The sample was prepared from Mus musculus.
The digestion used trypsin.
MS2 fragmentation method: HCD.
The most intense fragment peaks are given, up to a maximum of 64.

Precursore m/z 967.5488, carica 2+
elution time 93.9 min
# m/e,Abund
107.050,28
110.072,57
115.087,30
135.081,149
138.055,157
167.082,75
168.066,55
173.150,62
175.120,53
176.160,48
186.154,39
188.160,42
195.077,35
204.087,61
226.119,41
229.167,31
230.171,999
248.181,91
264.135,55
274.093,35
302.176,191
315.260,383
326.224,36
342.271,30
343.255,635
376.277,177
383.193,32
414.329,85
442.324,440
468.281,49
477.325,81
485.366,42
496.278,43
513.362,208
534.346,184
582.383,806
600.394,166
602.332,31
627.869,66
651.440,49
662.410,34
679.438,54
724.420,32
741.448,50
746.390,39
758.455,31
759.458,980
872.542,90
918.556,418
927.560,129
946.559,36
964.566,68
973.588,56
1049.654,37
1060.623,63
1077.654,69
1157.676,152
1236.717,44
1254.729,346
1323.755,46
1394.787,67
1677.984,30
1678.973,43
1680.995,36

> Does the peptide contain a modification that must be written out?
Yes; a TMT 6/10/11-plex tag on the N-terminus, phosphorylation on S4 and a TMT 6/10/11-plex tag on K14.

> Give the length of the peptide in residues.
Residue count: 14.

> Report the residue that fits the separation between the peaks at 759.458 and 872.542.
They sit 113.084 apart, and that matches leucine or isoleucine (L/I) (residue mass 113.084).

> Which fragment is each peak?
376.277: y1 +K[+229.1629], 477.325: y2 +T, 534.346: y3 +G, 662.410: y4 +Q, 759.458: y5 +P, 872.542: y6 +L, 973.588: y7 +T, 1060.623: y8 +S, 1157.676: y9 +P, 1254.729: y10 +P, 627.869: y10^2, 343.255: b1 +[+229.1629]-I, 442.324: b2 +V, 513.362: b3 +A, 741.448: y5-H2O, 1236.717: y10-H2O, 1323.755: y11-H3PO4, 1394.787: y12-H3PO4, 582.383: b4-H3PO4, 679.438: b5-H3PO4, 964.566: b8-H3PO4, 1077.654: b9-H3PO4, 315.260: a1, 414.329: a2, 485.366: a3, 918.556: parent-H3PO4^2, 226.119: internal-PQ, 383.193: internal-PPST, 496.278: internal-PPSTL, 230.171: cleaved tag

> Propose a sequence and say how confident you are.
[+229.1629]-IVAS[+79.9663]PPSTLPQGTK[+229.1629] (99%)